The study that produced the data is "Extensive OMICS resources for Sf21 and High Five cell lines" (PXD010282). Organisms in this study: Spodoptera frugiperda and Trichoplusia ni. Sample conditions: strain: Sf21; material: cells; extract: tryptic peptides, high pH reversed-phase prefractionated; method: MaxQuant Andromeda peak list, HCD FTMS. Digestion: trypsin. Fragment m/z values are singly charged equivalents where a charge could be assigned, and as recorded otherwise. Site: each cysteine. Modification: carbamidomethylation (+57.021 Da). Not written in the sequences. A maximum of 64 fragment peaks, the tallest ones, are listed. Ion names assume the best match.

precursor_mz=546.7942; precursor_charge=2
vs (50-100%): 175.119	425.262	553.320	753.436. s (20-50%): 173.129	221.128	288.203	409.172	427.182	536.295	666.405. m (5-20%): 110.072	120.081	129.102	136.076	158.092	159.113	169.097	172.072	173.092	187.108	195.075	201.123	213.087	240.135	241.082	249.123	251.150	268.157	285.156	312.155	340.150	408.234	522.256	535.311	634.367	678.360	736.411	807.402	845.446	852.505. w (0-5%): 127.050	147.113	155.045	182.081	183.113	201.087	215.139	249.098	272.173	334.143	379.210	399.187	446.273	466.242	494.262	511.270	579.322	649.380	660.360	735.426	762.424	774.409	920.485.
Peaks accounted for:
753.436 → y6
553.320 → y4
175.119 → y1
425.262 → y3
666.405 → y5
409.172 → b4-H2O
288.203 → y2
173.129 → int. SL-CO
536.295 → y4-NH3
427.182 → b4
110.072 → imm. H
340.150 → b3
852.505 → y7
312.155 → a3
241.082 → b2
201.123 → int. SL
736.411 → y6-NH3
159.113 → int. VS-CO
187.108 → int. VS
169.097 → int. VS-H2O
408.234 → y3-NH3
213.087 → a2
535.311 → y4-H2O
158.092 → y1-NH3
251.150 → int. HL
522.256 → b5-H2O
379.210 → int. LQH
466.242 → int. SLQH
399.187 → a4
649.380 → y5-NH3
735.426 → y6-H2O
183.113 → int. SL-H2O
Peptide: [Gln->pyro-Glu]-QEVSLQHLR
Est. probability: 99%
Competing matches: nothing close
Error: +1.4 ppm
Matched intensity: 74%
Bonds covered: 7 of 8
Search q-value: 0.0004